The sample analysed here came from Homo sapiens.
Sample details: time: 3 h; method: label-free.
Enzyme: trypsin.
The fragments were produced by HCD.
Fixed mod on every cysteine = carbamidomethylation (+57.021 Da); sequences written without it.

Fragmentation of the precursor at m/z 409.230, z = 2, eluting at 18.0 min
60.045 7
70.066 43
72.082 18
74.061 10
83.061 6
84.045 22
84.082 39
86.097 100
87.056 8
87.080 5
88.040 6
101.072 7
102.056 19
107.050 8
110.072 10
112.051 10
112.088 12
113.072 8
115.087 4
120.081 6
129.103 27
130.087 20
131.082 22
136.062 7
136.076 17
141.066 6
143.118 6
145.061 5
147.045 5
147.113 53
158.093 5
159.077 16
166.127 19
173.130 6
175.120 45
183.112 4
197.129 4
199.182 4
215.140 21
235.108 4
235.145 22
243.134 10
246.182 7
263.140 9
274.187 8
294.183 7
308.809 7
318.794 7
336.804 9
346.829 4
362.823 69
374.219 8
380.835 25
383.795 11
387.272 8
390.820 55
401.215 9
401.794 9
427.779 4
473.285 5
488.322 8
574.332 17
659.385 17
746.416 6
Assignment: ASGNTLVR
Confidence in the match: 99%
Formula: C33H60N12O12
Monoisotopic mass: 816.4454 Da
Explained intensity: 30%
Backbone bonds with an ion: 6 of 7
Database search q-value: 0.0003
Species: Homo sapiens
Measured neutral mass: 816.445 Da
Residues whose order the peaks leave open: G3-N4
Assigned peaks: 60.045 [imm(S)], 72.082 [imm(V)], 74.061 [imm(T)], 86.097 [imm(L/I)], 87.056 [imm(N)], 112.088 [imm(R-NH3)], 131.082 [a2], 141.066 [b2-H2O], 158.093 [y1-NH3], 159.077 [b2], 175.120 [y1], 274.187 [y2], 387.272 [y3], 488.322 [y4], 659.385 [y6], 746.416 [y7]